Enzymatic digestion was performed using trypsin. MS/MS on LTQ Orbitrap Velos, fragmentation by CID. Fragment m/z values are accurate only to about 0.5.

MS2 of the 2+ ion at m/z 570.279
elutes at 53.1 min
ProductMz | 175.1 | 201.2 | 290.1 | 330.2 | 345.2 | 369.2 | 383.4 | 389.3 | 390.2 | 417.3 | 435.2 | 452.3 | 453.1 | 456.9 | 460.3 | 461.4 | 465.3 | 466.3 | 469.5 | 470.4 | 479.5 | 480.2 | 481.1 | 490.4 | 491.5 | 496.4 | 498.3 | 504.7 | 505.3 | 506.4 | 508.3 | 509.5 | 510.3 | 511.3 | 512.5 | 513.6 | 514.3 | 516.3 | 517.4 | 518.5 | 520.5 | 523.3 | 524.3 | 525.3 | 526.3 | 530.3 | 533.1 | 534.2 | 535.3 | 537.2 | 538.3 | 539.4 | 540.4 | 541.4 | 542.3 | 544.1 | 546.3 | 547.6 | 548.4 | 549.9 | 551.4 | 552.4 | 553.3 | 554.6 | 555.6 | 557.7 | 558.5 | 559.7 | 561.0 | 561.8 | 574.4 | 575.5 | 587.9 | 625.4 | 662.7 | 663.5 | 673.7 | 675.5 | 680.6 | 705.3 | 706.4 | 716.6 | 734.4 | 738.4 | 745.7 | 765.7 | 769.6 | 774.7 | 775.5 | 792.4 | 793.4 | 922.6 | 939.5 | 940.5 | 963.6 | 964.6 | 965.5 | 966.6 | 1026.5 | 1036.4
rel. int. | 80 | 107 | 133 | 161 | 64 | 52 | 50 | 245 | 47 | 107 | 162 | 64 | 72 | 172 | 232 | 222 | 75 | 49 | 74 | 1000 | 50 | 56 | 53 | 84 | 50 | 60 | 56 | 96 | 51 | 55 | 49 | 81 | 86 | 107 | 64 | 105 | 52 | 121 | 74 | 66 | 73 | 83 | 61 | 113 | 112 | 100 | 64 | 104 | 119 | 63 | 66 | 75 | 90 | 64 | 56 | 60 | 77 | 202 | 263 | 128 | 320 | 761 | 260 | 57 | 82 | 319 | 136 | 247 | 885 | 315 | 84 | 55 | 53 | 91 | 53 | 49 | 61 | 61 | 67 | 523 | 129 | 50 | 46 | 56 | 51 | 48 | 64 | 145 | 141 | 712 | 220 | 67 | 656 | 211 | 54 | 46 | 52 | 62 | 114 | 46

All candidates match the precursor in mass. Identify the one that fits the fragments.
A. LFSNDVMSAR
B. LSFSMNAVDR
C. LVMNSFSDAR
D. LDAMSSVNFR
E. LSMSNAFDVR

B, peptide LSFSMNAVDR. The b and y ions that match come to 5 for A, 15 for B, 4 for C, 6 for D and 9 for E.

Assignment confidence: near certain, 99%
Peak annotations:
y1: 175.1
b2: 201.2
y2: 290.1
b3-H2O: 330.2
y3: 389.3
y3 13C: 390.2
b4-H2O: 417.3
b4: 435.2
y4: 460.3
y8++: 470.4
a5: 538.3
precursor-H2O++: 561.0
y5: 574.4
y6: 705.3
y6 13C: 706.4
b7-NH3: 734.4
y7: 792.4
y7 13C: 793.4
y8: 939.5
y8 13C: 940.5
b9: 965.5
y9: 1026.5